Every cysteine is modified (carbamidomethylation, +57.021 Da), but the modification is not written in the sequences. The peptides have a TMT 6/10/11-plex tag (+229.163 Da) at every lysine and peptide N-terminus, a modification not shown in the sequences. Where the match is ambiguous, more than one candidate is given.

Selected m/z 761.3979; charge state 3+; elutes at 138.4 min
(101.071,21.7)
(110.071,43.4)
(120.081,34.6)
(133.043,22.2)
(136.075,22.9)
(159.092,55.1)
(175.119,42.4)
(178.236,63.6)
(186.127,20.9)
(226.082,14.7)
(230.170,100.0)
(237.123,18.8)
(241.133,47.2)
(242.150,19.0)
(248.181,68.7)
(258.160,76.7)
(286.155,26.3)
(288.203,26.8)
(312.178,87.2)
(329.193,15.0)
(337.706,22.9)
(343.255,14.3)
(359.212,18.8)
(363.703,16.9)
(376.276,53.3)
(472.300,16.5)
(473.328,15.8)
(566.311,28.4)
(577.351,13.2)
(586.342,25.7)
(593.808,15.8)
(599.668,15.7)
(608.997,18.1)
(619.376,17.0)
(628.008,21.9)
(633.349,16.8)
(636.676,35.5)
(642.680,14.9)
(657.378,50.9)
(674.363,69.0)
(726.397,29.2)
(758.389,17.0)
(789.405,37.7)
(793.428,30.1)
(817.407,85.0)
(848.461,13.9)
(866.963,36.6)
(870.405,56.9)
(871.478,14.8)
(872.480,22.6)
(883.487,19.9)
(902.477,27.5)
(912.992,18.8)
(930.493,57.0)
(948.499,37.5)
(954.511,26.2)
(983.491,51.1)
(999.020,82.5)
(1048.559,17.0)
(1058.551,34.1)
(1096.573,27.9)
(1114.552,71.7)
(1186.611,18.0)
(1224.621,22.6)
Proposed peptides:
1) ELNACLQQLLSLQDDHR [confident, 99%]
Calculated monoisotopic mass: 2281.1688 Da; Mass error: +1.4 ppm; Explained intensity: 36%; Cleavages seen: 12 of 16; Observed mass: 2281.172 Da; Order not fixed by the main ion series: S11-D15
Fragment annotation: y1 = 175.119, y2 = 312.178, y7 = 870.405, y8 = 983.491, y9 = 1096.573, y10 = 1224.621, b1 = 359.212, b2 = 472.300, b3 = 586.342, b4 = 657.378, b5 = 817.407, b6 = 930.493, b7 = 1058.551, b8 = 1186.611, imm(Q) = 101.071, imm(H) = 110.071, imm(C(cam)) = 133.043, whole tag = 230.170

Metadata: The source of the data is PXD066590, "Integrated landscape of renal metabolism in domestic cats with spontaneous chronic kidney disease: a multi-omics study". Species sampled: Felis catus. Recorded for this sample: material: kidney medulla. Enzyme used for proteolysis: trypsin. The instrument in this experiment was Orbitrap Fusion Lumos.